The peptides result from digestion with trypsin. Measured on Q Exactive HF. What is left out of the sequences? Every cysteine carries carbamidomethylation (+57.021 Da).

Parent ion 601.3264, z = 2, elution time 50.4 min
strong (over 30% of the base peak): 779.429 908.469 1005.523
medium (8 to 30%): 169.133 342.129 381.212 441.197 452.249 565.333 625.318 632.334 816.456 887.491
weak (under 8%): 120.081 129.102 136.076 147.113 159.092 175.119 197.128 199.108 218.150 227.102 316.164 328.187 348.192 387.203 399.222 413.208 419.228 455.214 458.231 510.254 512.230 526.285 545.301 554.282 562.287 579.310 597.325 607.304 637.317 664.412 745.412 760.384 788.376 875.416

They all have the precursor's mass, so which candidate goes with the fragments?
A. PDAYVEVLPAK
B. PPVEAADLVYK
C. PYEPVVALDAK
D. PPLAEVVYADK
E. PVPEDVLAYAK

Choose E, PVPEDVLAYAK. Ion types: b and y; matched: 2 for A, 3 for B, 2 for C, 1 for D and 10 for E.

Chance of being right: 0.99
Assignments: y1 = 147.11 | y2 = 218.15 | y3 = 381.21 | y4 = 452.25 | y5 = 565.33 | y7 = 779.43 | y8 = 908.47 | y9 = 1005.52 | b2 = 197.13 | b6 = 637.32 | y1-H2O = 129.10 | a2 = 169.13 | int. PE-CO = 199.11 | int. PE = 227.10 | int. DVL = 328.19 | int. PED = 342.13 | int. LAY = 348.19 | int. DVLA = 399.22 | int. LAYA = 419.23 | int. VPED = 441.20 | int. PEDVL = 554.28 | int. PEDVLA = 625.32 | imm(Y) = 136.08